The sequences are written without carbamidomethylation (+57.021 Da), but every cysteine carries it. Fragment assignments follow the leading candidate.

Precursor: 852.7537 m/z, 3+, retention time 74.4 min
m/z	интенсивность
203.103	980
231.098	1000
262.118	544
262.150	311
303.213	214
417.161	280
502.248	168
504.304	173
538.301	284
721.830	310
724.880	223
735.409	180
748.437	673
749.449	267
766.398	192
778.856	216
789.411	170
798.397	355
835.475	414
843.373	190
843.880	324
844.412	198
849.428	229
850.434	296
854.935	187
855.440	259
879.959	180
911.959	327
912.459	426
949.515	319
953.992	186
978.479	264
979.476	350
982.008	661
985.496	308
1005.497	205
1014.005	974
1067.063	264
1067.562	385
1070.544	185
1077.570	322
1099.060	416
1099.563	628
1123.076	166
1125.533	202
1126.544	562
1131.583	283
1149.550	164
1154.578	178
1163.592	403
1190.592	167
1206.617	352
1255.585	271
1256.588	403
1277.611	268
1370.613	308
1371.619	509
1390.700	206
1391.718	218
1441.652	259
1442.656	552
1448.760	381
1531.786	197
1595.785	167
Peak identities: 203.10 (a2+), 231.10 (b2+), 262.12 (int(FN)), 262.15 (y2+), 417.16 (b4+), 538.30 (y4+), 724.88 (y13++), 748.44 (y6+), 766.40 (y14-CH4SO++), 798.40 (y14++), 835.48 (y7+), 854.94 (y15++), 855.44 (y15++ M+1), 879.96 (y16-CH4SO++), 911.96 (y16++), 912.46 (y16++ M+1), 949.52 (y8+), 982.01 (y18-CH4SO++), 985.50 (y17++), 1005.50 (y18-NH3++), 1014.01 (y18++), 1067.06 (y20-CH4SO++), 1067.56 (y20-CH4SO++ M+1), 1070.54 (y19++), 1077.57 (y9+), 1099.06 (y20++), 1099.56 (y20++ M+1), 1131.58 (y21-CH4SO++), 1154.58 (y21-H2O++), 1163.59 (y21++), 1206.62 (y10+), 1391.72 (y12+), 1448.76 (y13+), 1531.79 (y14-CH4SO+), 1595.79 (y14+)
Suggested sequence: TEEGLGFNIM[Oxidation]GGKEQNSPIYISR - confident
Mods: oxidation on M10 | Calculated monoisotopic mass: 2555.2326 Da | Precursor mass error: +2.6 ppm | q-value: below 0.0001 | Protein match: Protein lin-7 homolog C (LIN7C, Q9NUP9) | Stretches of unproven order: T1-E2, G12-K13, P18-I19, Y20-I21, S22-R23

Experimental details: Sample source (organism): Homo sapiens. The proteins had been digested by trypsin. MS/MS on Q Exactive HF, fragmentation by HCD.